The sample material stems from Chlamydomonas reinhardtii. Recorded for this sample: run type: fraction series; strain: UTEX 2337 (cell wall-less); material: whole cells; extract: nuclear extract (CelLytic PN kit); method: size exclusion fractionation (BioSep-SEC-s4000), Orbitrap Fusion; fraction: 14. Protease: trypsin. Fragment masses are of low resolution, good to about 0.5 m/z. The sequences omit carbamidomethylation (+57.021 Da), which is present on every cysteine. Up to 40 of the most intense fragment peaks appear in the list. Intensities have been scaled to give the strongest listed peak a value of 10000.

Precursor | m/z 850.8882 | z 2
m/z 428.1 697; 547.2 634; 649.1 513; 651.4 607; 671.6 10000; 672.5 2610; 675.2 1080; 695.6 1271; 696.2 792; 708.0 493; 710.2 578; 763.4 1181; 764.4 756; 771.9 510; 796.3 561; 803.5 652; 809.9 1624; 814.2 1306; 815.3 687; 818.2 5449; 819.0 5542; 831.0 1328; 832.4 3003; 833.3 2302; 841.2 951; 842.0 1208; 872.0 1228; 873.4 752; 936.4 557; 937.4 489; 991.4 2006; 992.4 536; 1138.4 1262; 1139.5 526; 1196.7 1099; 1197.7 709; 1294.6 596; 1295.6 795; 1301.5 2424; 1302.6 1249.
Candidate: ASGAIYM[Oxidation]STQQDWAR, probability 99%
Mods: oxidation on M7 | Chemical formula: C72H109N21O25S | Monoisotopic mass: 1699.7624 Da | Intensity explained: 23% | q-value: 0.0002 | Protein's organism: Chlamydomonas reinhardtii
Marked peaks:
m/z 428.1 697 (unknown); 547.2 634 (y4); 649.1 513 (unknown); 651.4 607 (y10^2); 671.6 10000 (unknown); 672.5 2610 (unknown); 675.2 1080 (y5); 695.6 1271 (unknown); 696.2 792 (unknown); 708.0 493 (y11^2); 710.2 578 (b7); 763.4 1181 (unknown); 764.4 756 (unknown); 771.9 510 (y13^2); 796.3 561 (unknown); 803.5 652 (y6); 809.9 1624 (unknown); 814.2 1306 (unknown); 815.3 687 (unknown); 818.2 5449 (unknown); 819.0 5542 (unknown); 831.0 1328 (unknown); 832.4 3003 (unknown); 833.3 2302 (unknown); 841.2 951 (unknown); 842.0 1208 (precursor-H2O^2); 872.0 1228 (unknown); 873.4 752 (unknown); 936.4 557 (unknown); 937.4 489 (unknown); 991.4 2006 (y8); 992.4 536 (y8 iso1); 1138.4 1262 (y9); 1139.5 526 (y9 iso1); 1196.7 1099 (unknown); 1197.7 709 (unknown); 1294.6 596 (unknown); 1295.6 795 (unknown); 1301.5 2424 (y10); 1302.6 1249 (y10 iso1).